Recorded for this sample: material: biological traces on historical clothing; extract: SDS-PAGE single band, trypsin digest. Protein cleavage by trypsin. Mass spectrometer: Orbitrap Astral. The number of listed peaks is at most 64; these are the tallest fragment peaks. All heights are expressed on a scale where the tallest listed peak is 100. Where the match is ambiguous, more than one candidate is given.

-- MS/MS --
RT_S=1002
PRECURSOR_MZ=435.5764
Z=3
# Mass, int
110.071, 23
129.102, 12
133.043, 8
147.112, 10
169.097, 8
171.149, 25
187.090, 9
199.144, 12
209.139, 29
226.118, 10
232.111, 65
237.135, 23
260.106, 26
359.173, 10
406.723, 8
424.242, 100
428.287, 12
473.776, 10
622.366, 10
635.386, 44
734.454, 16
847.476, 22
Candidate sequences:
1. C(cam)VVVPQGHPLAK (near certain, 99%)
PTMs: carbamidomethylation on C1 | Elemental formula: C58H97N17O15S | Share of listed intensity explained: 72% | Observed mass: 1303.707 Da | Order not shown by the fragments: C1-V2, P5-Q6, G7-H8, P9-A11
Matched peaks: {"imm. H": 110.071, "y1-H2O": 129.102, "a1": 133.043, "y1": 147.112, "internal VV-CO": 171.149, "internal VV": 199.144, "internal PQ": 226.118, "a2": 232.111, "b2": 260.106, "b3": 359.173, "y8++": 424.242, "y4": 428.287, "y9++": 473.776, "y6": 622.366, "y8": 847.476}